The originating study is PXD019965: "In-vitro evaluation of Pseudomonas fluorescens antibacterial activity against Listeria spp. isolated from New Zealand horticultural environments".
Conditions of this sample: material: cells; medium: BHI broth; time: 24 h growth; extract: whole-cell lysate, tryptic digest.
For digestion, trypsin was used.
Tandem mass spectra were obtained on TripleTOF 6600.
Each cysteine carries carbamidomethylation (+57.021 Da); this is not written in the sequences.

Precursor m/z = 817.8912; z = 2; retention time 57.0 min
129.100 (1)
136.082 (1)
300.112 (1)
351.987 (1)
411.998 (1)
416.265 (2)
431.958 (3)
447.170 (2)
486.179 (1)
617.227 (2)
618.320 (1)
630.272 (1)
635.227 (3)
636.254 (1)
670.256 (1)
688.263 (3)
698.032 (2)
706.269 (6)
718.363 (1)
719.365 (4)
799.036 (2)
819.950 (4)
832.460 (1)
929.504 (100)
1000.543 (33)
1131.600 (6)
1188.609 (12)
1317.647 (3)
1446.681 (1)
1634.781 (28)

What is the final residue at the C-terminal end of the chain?
R = arginine.

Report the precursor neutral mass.
1633.768 Da [(m/z − 1.00728) × 2].

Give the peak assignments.
416.265	y_4+
618.320	y_6+
719.365	y_7+
832.460	y_8+
929.504	y_9+
1000.543	y_10+
1131.600	y_11+
1188.609	y_12+
1317.647	y_13+
1446.681	y_14+
447.170	b_4+
635.227	b_6+
706.269	b_7+
486.179	b_5-H2O+
617.227	b_6-H2O+
688.263	b_7-H2O+

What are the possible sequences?
TSEEGMAPLTSDAVAR
P(correct): 99%
Other contenders: none

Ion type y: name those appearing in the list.
y4, y6, y7, y8, y9, y10, y11, y12, y13 and y14.

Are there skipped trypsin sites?
No site was missed.

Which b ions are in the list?
b4, b6 and b7.

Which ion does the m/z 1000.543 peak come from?
The signal at m/z 1000.543 corresponds to y_10+, namely the last 10 residues (APLTSDAVAR), charge 1+.